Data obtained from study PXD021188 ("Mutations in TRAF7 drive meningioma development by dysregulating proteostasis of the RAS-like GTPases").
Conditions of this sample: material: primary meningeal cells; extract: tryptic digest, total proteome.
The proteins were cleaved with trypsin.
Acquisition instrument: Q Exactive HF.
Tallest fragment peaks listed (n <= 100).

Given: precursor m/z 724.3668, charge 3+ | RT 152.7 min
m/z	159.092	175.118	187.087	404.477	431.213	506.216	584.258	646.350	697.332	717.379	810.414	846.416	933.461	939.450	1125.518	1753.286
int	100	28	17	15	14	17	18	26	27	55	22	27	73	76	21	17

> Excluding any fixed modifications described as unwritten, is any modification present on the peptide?
No, there is none to report.

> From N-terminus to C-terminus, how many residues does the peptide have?
It has 18 residues.

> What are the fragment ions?
y1 = 175.118; y5 = 646.350; y6 = 717.379; y7 = 846.416; y8 = 933.461; b5 = 584.258; b6 = 697.332; b7 = 810.414; b8 = 939.450; b9 = 1125.518; imm. W = 159.092

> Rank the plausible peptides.
DTVHMLLEWLSEAEQTLR
Confidence: 0.99

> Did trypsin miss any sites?
Missed sites: 0.

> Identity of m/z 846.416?
The ion y7 accounts for m/z 846.416: the last 7 residues (EAEQTLR), charge 1+.